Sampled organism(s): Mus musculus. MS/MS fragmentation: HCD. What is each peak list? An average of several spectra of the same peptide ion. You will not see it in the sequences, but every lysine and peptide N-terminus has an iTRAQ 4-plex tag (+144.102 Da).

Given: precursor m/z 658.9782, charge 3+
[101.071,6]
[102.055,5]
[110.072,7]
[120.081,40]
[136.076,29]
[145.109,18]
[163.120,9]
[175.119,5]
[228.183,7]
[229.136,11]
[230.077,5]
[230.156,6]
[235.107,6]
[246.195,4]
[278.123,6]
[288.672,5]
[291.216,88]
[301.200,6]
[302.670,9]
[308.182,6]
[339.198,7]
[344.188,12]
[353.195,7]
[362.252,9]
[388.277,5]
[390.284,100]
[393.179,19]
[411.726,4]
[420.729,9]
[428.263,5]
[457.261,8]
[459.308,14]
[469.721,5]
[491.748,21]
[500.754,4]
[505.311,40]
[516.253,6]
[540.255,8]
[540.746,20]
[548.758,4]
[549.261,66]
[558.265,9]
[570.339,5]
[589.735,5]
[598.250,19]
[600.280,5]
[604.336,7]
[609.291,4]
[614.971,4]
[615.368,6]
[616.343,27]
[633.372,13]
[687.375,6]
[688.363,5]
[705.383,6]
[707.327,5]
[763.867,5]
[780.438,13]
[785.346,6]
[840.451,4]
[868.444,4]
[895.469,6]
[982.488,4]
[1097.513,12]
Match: SRS(ph)FTYNDFQDVK (confidence 0.55); alternatively S(ph)RSFTYNDFQDVK (confidence 0.45)
Protein match: Regulator of G-protein signaling 18 (Rgs18, Q99PG4) | Taxon: Mus musculus
Ions assigned, taking the likeliest candidate:
- 101.07: imm Q
- 120.08: imm F
- 136.08: imm Y
- 145.11: cleaved tag
- 229.14: b(3)-H3PO4^2
- 230.08: int ND
- 278.12: b(3)^2
- 291.22: y(1)
- 302.67: b(4)-H3PO4^2
- 308.18: y(4)-H2O^2
- 353.20: b(5)-H3PO4^2
- 390.28: y(2)
- 393.18: b(5)-H2O^2
- 457.26: b(3)-H3PO4
- 491.75: b(7)-H3PO4^2
- 505.31: y(3)
- 549.26: b(8)-H3PO4^2
- 589.74: b(8)-NH3^2
- 598.25: b(8)^2
- 604.34: b(4)-H3PO4
- 615.37: y(4)-H2O
- 616.34: y(4)-NH3
- 633.37: y(4)
- 705.38: b(5)-H3PO4
- 780.44: y(5)
- 785.35: b(5)-H2O
- 868.44: b(6)-H3PO4
- 895.47: y(6)
- 982.49: b(7)-H3PO4
- 1097.51: b(8)-H3PO4